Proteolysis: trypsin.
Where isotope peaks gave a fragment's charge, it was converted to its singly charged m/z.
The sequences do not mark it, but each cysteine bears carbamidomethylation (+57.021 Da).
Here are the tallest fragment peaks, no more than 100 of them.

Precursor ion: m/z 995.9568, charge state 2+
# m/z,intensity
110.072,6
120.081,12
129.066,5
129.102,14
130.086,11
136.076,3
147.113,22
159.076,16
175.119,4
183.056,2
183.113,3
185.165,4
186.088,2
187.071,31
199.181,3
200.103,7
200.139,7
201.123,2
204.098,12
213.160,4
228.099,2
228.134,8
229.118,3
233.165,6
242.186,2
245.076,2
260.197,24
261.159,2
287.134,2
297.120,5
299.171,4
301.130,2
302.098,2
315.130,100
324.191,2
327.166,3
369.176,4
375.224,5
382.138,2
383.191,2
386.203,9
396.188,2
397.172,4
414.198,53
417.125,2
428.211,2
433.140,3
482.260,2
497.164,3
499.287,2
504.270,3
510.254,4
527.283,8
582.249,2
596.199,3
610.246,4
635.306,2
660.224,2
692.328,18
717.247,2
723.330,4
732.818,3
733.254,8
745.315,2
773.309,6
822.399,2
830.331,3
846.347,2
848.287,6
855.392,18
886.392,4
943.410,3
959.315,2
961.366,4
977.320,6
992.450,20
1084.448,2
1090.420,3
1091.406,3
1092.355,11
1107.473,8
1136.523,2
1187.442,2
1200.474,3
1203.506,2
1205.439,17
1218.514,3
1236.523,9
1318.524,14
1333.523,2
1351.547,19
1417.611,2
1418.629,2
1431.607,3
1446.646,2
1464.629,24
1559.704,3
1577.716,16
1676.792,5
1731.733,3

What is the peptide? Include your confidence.
DAQVILDEDHYGMEDIK (confident)

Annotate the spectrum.
110.072 imm(H), 129.102 y1-H2O, 130.086 y1-NH3, 136.076 imm(Y), 147.113 y1, 159.076 a2, 185.165 internal-VI-CO, 187.071 b2, 200.103 internal-AQ, 200.139 internal-QV-CO, 201.123 internal-LD-CO, 213.160 internal-VI, 228.134 internal-QV, 229.118 internal-LD, 242.186 y2-H2O, 245.076 internal-DE, 260.197 y2, 287.134 a3, 297.120 b3-H2O, 299.171 internal-AQV, 301.130 internal-HY, 315.130 b3, 375.224 y3, 382.138 internal-EDH, 386.203 a4, 396.188 b4-H2O, 397.172 b4-NH3, 414.198 b4, 433.140 internal-GMED, 497.164 internal-DEDH, 499.287 a5, 504.270 y4, 510.254 b5-NH3, 527.283 b5, 610.246 y10-NH3++, 635.306 y5, 692.328 y6, 732.818 y12++, 855.392 y7, 992.450 y8, 1107.473 y9, 1136.523 b10, 1218.514 y10-H2O, 1236.523 y10, 1351.547 y11, 1464.629 y12, 1559.704 y13-H2O, 1577.716 y13, 1676.792 y14

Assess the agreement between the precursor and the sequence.
The calculated m/z equals 995.9568; accordingly, the error equals 0.0 ppm.

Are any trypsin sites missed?
None.

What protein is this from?
Lon protease homolog, mitochondrial (LOC118273902, A0A9R0DBQ1, Spodoptera frugiperda), residues 487 to 503 (shared; other genes: 1).

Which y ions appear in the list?
y1, y2, y3, y4, y5, y6, y7, y8, y9, y10, y11, y12, y13 and y14.